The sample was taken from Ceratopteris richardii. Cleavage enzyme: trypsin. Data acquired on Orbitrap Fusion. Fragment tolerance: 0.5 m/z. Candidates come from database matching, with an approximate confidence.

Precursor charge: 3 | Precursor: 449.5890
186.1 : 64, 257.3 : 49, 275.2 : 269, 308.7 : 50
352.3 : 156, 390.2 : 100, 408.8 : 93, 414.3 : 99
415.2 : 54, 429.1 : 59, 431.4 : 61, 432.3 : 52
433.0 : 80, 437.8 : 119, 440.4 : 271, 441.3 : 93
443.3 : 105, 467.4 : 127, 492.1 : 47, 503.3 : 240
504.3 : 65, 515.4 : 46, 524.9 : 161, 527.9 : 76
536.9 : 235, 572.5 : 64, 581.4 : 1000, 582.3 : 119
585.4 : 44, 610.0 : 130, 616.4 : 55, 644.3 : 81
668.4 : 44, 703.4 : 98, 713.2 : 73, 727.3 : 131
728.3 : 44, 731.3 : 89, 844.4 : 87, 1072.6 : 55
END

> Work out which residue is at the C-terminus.
That is lysine (K).

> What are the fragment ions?
275.2 -> y2, 390.2 -> y3, 503.3 -> y4, 616.4 -> y5, 308.7 -> y5²⁺, 703.4 -> y6, 352.3 -> y6²⁺, 467.4 -> y8²⁺, 524.9 -> y9²⁺, 581.4 -> y10²⁺, 186.1 -> b2, 515.4 -> b5, 644.3 -> b6, 731.3 -> b7, 844.4 -> b8, 1072.6 -> b10, 536.9 -> b10²⁺, 257.3 -> y2-H2O, 572.5 -> y10-H2O²⁺, 527.9 -> b10-H2O²⁺, 504.3 -> y4 13C

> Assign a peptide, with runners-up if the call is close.
GKLDTESLLDKK - 99%

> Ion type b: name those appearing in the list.
b2, b5, b6, b7, b8 and b10.